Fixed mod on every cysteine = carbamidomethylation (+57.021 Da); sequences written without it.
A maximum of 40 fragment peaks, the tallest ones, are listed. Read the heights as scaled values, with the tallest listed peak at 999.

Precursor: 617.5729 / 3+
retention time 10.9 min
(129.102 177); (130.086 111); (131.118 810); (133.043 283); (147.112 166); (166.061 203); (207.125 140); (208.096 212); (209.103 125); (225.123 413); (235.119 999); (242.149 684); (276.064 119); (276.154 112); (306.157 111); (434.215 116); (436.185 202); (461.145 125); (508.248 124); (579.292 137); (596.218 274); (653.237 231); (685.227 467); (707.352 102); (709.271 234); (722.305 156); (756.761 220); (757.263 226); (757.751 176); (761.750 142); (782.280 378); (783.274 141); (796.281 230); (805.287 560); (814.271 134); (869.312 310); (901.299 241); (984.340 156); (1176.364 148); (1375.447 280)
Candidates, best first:
1) LQHEAQCDSGECCEK (near certain)
Molecular formula: C70H111N23O30S3
Bonds covered: 11 of 14
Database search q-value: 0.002
Observed mass: 1849.697 Da
Stretches of unproven order: L1-Q2, H3-E4, G10-E11
Matched peaks:
* 129.102 = y1-18
* 130.086 = y1-17
* 133.043 = immonium C(cam)
* 147.112 = y1
* 225.123 = b2-17
* 242.149 = b2
* 276.154 = y2
* 436.185 = y3
* 508.248 = b4
* 579.292 = b5
* 596.218 = y4
* 707.352 = b6
* 782.280 = y6
* 796.281 = y13-18^2
* 805.287 = y13^2
* 869.312 = y7
* 984.340 = y8

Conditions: Organisms in this study: Naja mossambica and Naja nigricincta nigricincta. The sample: material: venom; extract: unstained SDS-PAGE, in-gel trypsin digestion; method: DDA re-run with precursor exclusion list. Proteins were subjected to digestion with trypsin.